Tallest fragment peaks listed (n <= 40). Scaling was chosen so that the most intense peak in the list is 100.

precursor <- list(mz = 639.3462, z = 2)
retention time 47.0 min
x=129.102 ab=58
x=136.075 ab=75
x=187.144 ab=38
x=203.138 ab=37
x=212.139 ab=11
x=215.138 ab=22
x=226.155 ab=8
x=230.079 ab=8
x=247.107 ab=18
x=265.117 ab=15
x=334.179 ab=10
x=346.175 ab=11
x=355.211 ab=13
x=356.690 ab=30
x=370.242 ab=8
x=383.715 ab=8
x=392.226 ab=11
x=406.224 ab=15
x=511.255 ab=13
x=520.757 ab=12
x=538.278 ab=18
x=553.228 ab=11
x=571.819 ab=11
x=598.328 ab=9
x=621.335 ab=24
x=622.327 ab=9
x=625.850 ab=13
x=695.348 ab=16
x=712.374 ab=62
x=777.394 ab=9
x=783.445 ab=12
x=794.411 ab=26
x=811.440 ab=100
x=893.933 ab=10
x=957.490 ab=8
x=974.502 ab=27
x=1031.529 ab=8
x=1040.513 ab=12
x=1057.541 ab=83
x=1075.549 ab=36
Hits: {"KLQNNNVYTIA": "firm"}
PTMs: none | Molecular formula: C56H92N16O18 | Theoretical neutral mass: 1276.6776 Da | Explained intensity: 67% | Backbone bonds with an ion: 6 of 10 | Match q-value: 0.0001 | Source protein: AP-2 complex subunit beta (AP2B1, P63010) | Taxon: Homo sapiens | Observed mass: 1276.678 Da | Order not shown by the fragments: K1-Q3, I10-A11
Fragment assignments:
203.138 y2
370.242 b3
598.328 b5
712.374 b6
356.690 b6++
811.440 b7
406.224 b7++
974.502 b8
1075.549 b9
538.278 b9++
695.348 b6-NH3
1057.541 b9-H2O
783.445 a7
187.144 int(TI-CO)
215.138 int(TI)
247.107 int(YT-H2O)
265.117 int(YT)
136.075 immonium Y

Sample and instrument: Material from Homo sapiens was analysed. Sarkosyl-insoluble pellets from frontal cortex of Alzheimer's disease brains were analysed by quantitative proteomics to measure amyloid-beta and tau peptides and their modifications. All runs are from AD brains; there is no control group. Recorded for this sample: material: frontal cortex; clinical group: Alzheimer's disease. Enzyme used for proteolysis: Lys-N. Tandem mass spectra were obtained on Orbitrap Eclipse by means of HCD fragmentation.